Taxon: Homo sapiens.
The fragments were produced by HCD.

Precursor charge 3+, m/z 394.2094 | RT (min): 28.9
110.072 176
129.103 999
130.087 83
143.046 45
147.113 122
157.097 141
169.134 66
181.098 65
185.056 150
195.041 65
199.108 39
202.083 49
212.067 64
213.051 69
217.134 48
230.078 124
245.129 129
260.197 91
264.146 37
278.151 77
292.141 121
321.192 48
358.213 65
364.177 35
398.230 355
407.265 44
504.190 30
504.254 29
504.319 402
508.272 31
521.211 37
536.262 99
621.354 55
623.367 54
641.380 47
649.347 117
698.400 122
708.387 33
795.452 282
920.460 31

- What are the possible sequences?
  GVDNPGHPFIK (near certain, 99%)

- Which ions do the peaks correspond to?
  129.103: a2
504.319: y4
398.230: y7++
795.452: y7
110.072: Imm-H
157.097: b2
245.129: internal PF
230.078: internal DN
147.113: y1
698.400: y6
292.141: internal PGH
649.347: internal PGHPFI
536.262: internal PGHPF
260.197: y2
130.087: y1-NH3
358.213: internal PFI
202.083: internal DN-CO
217.134: internal PF-CO
321.192: y5++
641.380: y5
407.265: y3
504.254: y9-NH3++

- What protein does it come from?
  Creatine kinase S-type, mitochondrial (CKMT2, P17540), residues 94 to 104; it is shared, with other genes numbering 1.